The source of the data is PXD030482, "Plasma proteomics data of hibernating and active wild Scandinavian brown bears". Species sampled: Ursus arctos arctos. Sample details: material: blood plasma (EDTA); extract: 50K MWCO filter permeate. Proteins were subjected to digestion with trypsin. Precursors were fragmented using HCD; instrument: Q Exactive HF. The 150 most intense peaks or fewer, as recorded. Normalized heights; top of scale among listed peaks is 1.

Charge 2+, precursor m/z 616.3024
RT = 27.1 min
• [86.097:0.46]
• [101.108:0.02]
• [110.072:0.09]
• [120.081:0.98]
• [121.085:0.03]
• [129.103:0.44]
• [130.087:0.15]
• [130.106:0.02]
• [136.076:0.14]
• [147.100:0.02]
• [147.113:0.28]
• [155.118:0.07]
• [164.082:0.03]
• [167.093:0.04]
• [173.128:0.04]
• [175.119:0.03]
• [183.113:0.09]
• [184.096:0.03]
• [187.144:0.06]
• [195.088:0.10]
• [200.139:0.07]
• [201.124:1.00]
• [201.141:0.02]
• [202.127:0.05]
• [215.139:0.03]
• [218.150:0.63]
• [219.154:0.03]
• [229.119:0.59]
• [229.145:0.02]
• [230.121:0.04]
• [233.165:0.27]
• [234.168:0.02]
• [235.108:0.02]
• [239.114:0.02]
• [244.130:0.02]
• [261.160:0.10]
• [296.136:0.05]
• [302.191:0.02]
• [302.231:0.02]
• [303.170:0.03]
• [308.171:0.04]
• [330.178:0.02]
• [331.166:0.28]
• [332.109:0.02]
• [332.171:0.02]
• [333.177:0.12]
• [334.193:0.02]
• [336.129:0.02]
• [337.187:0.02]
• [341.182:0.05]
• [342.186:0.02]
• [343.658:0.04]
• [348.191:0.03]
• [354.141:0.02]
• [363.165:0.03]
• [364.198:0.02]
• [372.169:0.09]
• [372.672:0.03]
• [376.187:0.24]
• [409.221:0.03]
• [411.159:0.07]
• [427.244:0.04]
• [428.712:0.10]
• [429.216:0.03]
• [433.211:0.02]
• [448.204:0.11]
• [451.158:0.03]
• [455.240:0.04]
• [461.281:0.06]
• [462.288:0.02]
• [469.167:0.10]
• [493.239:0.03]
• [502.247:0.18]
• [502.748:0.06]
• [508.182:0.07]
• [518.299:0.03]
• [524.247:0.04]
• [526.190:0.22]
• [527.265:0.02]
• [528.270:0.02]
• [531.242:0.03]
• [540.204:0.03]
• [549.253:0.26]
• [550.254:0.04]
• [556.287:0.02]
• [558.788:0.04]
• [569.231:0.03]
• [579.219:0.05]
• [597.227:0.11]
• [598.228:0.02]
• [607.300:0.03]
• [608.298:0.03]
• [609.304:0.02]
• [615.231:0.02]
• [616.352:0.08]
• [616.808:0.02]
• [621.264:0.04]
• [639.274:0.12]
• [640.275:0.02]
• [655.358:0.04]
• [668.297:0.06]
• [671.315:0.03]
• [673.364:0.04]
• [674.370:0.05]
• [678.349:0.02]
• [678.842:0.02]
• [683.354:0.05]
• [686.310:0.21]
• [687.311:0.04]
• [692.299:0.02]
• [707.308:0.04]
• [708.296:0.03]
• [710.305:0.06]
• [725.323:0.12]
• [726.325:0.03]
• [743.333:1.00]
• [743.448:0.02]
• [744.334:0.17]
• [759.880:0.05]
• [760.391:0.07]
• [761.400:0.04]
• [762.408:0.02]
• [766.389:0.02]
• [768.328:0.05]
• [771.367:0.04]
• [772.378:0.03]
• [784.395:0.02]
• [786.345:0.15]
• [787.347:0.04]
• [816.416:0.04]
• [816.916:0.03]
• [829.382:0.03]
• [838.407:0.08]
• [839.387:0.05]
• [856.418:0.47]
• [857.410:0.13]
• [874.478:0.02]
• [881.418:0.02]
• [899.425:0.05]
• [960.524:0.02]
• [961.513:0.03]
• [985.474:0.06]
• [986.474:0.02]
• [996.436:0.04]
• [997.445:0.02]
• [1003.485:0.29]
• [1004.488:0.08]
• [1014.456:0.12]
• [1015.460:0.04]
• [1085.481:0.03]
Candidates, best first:
* N(+0.98)LFLGHTDDAK (99%)
PTMs: deamidation on N1; Calculated monoisotopic mass: 1230.5881 Da; Matched intensity: 76%; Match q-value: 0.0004; Measured neutral mass: 1230.590 Da; Order not shown by the fragments: none
Labelled peaks: 86.097 imm L/I, 101.108 imm K, 110.072 imm H, 120.081 imm F, 121.085 imm F iso1, 129.103 y1-18, 130.087 y1-17, 130.106 y1-18 iso1, 147.113 y1, 167.093 internal GH-28, 195.088 internal GH, 200.139 y2-18, 201.124 a2, 201.141 y2-18 iso1, 202.127 a2 iso1, 218.150 y2, 219.154 y2 iso1, 229.119 b2, 230.121 b2 iso1, 233.165 internal LF-28, 234.168 internal LF-28 iso1, 239.114 internal HT, 261.160 internal LF, 296.136 internal GHT, 308.171 internal LGH, 332.109 internal TDD, 333.177 y3, 336.129 internal HTD-18, 343.658 y6(2+), 348.191 a3, 354.141 internal HTD, 363.165 y7-18(2+), 372.169 y7(2+), 372.672 y7(2+) iso1, 376.187 b3, 409.221 internal LGHT, 411.159 internal GHTD, 428.712 y8(2+), 429.216 y8(2+) iso1, 448.204 y4, 455.240 internal FLGH, 469.167 internal HTDD, 493.239 y9-18(2+), 502.247 y9(2+), 502.748 y9(2+) iso1, 531.242 y5-18, 549.253 y5, 550.254 y5 iso1, 558.788 y10(2+), 607.300 precursor-18(2+), 655.358 a6, 668.297 y6-18, 683.354 b6, 686.310 y6, 687.311 y6 iso1, 725.323 y7-18, 726.325 y7-18 iso1, 743.333 y7, 744.334 y7 iso1, 766.389 b7-18, 784.395 b7, 838.407 y8-18, 839.387 y8-17, 856.418 y8, 881.418 b8-18, 899.425 b8, 985.474 y9-18, 986.474 y9-18 iso1, 996.436 b9-18, 997.445 b9-18 iso1, 1003.485 y9, 1004.488 y9 iso1, 1014.456 b9, 1015.460 b9 iso1, 1085.481 b10